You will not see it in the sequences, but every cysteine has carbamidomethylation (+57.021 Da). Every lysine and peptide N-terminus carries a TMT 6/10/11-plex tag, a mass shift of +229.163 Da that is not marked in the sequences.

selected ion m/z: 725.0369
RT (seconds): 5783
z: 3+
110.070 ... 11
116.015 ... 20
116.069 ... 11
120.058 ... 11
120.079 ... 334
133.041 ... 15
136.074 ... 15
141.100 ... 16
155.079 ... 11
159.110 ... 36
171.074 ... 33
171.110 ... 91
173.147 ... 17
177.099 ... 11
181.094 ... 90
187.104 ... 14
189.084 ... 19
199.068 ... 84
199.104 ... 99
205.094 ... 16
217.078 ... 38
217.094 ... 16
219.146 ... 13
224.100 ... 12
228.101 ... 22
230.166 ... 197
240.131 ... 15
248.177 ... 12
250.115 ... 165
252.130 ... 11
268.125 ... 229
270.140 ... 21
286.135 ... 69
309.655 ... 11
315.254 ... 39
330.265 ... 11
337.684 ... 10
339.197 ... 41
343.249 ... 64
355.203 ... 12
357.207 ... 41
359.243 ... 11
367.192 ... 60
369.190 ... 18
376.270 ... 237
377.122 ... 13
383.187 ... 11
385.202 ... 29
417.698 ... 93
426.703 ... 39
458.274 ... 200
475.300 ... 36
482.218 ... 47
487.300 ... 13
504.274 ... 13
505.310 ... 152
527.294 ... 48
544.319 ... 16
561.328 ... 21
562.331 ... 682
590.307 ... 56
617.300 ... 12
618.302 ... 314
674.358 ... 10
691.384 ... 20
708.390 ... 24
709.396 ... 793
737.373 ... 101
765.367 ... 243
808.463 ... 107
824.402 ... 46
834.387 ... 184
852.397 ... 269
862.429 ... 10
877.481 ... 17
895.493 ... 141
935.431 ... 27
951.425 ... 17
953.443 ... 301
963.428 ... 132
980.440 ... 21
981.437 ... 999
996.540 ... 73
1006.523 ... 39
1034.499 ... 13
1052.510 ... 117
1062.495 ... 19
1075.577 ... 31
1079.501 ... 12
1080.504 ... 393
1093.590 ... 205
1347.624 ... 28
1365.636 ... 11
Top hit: IDCFSEVPTSVFGEK (99%)
Formula: C92[13C]8H155N19[15N]2O30S
Calculated mass: 2172.1179 Da
Precursor error: -13.3 ppm
Matched intensity: 87%
Bond coverage: 14 of 14
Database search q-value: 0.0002
Protein's organism: Mus musculus
Neutral mass: 2172.089 Da
Residues whose order the peaks leave open: none
Fragment assignments: 376.27 = y1, 505.31 = y2, 562.33 = y3, 709.40 = y4, 355.20 = y4^2+, 808.46 = y5, 895.49 = y6, 996.54 = y7, 1093.59 = y8, 343.25 = b1, 458.27 = b2, 618.30 = b3, 765.37 = b4, 852.40 = b5, 981.44 = b6, 1080.50 = b7, 1365.64 = b10, 359.24 = y1-NH3, 487.30 = y2-H2O, 544.32 = y3-H2O, 691.38 = y4-H2O, 877.48 = y6-H2O, 1075.58 = y8-H2O, 834.39 = b5-H2O, 963.43 = b6-H2O, 1062.50 = b7-H2O, 1347.62 = b10-H2O, 315.25 = a1, 590.31 = a3, 737.37 = a4, 824.40 = a5, 953.44 = a6, 1052.51 = a7, 159.11 = internal SV-CO, 171.07 = internal TS-H2O, 171.11 = internal PT-CO, 177.10 = internal FG-CO, 181.09 = internal PT-H2O, 187.10 = internal SV, 189.08 = internal TS, 199.07 = internal SE-H2O, 199.10 = internal PT, 205.09 = internal FG, 217.08 = internal SE, 268.13 = internal PTS-H2O, 286.14 = internal PTS, 385.20 = internal VPTS, 120.08 = Imm-F, 133.04 = Imm-C(cam), 230.17 = whole tag

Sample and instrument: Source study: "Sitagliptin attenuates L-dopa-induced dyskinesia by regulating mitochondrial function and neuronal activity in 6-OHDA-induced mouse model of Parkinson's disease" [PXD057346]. The sample was prepared from Mus musculus. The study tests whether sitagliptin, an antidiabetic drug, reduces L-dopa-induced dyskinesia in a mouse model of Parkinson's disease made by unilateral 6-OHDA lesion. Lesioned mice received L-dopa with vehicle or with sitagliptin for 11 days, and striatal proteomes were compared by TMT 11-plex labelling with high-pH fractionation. Sample details: run type: fraction series; material: striatum; mixed conditions: vehicle + L-dopa and sitagliptin + L-dopa; fraction: fraction 05. enzyme=trypsin. The instrument in this experiment was Orbitrap Exploris 240; ions were fragmented by HCD.